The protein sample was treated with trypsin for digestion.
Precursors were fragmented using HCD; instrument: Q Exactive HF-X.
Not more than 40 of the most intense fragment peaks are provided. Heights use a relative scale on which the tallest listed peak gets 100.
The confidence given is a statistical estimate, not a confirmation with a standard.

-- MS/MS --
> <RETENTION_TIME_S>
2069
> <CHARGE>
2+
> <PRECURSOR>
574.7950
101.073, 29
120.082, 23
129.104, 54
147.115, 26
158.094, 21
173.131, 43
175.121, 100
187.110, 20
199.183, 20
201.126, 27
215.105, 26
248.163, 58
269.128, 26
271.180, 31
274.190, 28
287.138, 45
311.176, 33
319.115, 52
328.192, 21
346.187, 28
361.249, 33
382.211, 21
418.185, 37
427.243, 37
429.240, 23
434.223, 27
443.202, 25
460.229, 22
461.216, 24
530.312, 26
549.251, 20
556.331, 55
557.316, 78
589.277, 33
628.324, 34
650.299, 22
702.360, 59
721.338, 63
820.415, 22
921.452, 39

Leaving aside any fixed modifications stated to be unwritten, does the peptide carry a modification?
Yes. What should be reported: deamidation on N8.

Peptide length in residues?
It contains 12 residues.

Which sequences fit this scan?
GAVTVATN[+0.9840]MAGR
ID confidence: 0.98
Competing matches: none found

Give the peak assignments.
* 175.121 = y1
* 434.223 = y4
* 549.251 = y5
* 650.299 = y6
* 721.338 = y7
* 820.415 = y8
* 921.452 = y9
* 158.094 = y1-17
* 311.176 = b4-18
* 101.073 = a2

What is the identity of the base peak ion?
m/z 175.121, ion y1, the last residue (R), charge 1+.

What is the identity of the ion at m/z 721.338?
The peak at m/z 721.338 is y7: the last 7 residues (ATNMAGR), charge 1+.

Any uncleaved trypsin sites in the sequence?
No missed sites.